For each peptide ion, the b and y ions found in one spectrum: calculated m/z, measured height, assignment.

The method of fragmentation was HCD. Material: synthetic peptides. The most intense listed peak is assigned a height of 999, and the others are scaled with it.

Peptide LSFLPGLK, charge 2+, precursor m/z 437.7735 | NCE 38
[147.113] 91 <y1>
[201.123] 61 <b2>
[260.197] 69 <y2>
[317.218] 85 <y3>
[348.192] 24 <b3>
[414.271] 999 <y4>
[527.355] 115 <y5>
[674.424] 66 <y6>
[761.456] 117 <y7>

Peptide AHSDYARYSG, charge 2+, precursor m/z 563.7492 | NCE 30
[163.071] 14 <y2>
[209.103] 999 <b2>
[296.135] 90 <b3>
[326.135] 9 <y3>
[401.186] 21 <b7 2+>
[411.162] 38 <b4>
[482.236] 19 <y4>
[482.717] 21 <b8 2+>
[526.233] 40 <b9 2+>
[528.231] 507 <y9 2+>
[553.273] 61 <y5>
[574.226] 17 <b5>
[645.263] 7 <b6>
[716.336] 185 <y6>
[801.364] 7 <b7>
[831.363] 177 <y7>
[918.395] 926 <y8>
[1055.454] 5 <y9>

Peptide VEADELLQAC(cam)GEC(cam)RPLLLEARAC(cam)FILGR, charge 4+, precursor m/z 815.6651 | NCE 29
[175.119] 199 <y1>
[229.118] 999 <b2>
[300.155] 204 <b3>
[415.182] 142 <b4>
[532.295] 251 <y9 2+>
[544.225] 111 <b5>
[649.026] 72 <y16 3+>
[657.309] 158 <b6>
[711.047] 106 <y18 3+>
[764.391] 235 <y19 3+>
[770.393] 116 <b7>
[788.070] 510 <y20 3+>
[814.969] 77 <y14 2+>
[830.756] 833 <y21 3+>
[868.450] 894 <y22 3+>
[885.761] 115 <b23 3+>
[906.145] 398 <y23 3+>
[949.159] 240 <y24 3+>
[987.502] 319 <y25 3+>
[1011.181] 700 <y26 3+>
[1054.195] 148 <y27 3+>

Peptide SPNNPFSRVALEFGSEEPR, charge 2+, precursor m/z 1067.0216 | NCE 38
[175.119] 209 <y1>
[185.092] 65 <b2>
[272.172] 999 <y2>
[299.135] 24 <b3>
[401.214] 102 <y3>
[413.178] 108 <b4>
[617.289] 19 <y5>
[656.836] 18 <b12 2+>
[674.310] 74 <y6>
[821.379] 157 <y7>
[860.936] 78 <y15 2+>
[950.421] 56 <y8>
[1063.505] 60 <y9>
[1134.543] 97 <y10>
[1183.622] 26 <b11>
[1233.611] 88 <y11>
[1312.664] 77 <b12>
[1459.733] 47 <b13>

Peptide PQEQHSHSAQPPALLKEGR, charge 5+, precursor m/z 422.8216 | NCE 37
[175.119] 385 <y1>
[181.095] 144 <y3 2+>
[226.119] 424 <b2>
[232.140] 594 <y2>
[245.143] 73 <y4 2+>
[282.128] 125 <b7 3+>
[301.685] 72 <y5 2+>
[310.643] 64 <b5 2+>
[311.139] 97 <b8 3+>
[355.161] 177 <b3>
[358.227] 161 <y6 2+>
[361.183] 714 <y3>
[393.745] 352 <y7 2+>
[442.272] 696 <y8 2+>
[466.204] 424 <b8 2+>
[483.220] 107 <b4>
[489.278] 999 <y4>
[490.798] 348 <y9 2+>
[501.723] 301 <b9 2+>
[565.752] 212 <b10 2+>
[602.362] 863 <y5>
[620.279] 143 <b5>
[707.311] 86 <b6>
[715.446] 493 <y6>
[786.483] 624 <y7>
[883.536] 534 <y8>

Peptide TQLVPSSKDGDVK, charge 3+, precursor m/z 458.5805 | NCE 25
[147.113] 45 <y1>
[230.114] 388 <b2>
[246.181] 375 <y2>
[343.198] 126 <b3>
[374.695] 5 <y7 2+>
[418.230] 22 <y4>
[442.266] 42 <b4>
[466.738] 999 <y9 2+>
[507.267] 14 <b10 2+>
[516.272] 193 <y10 2+>
[533.257] 32 <y5>
[564.780] 22 <b11 2+>
[572.814] 331 <y11 2+>
[636.843] 31 <y12 2+>
[661.352] 9 <y6>
[748.384] 22 <y7>
[835.416] 28 <y8>
[932.468] 246 <y9>

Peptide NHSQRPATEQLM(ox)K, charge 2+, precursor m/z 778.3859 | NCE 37
[147.113] 160 <y1>
[252.109] 878 <b2>
[294.148] 399 <y2>
[511.244] 217 <b9 2+>
[575.273] 999 <b10 2+>
[623.301] 322 <b5>
[631.815] 228 <b11 2+>
[1021.481] 446 <b9>
[1149.540] 399 <b10>
[1262.624] 273 <b11>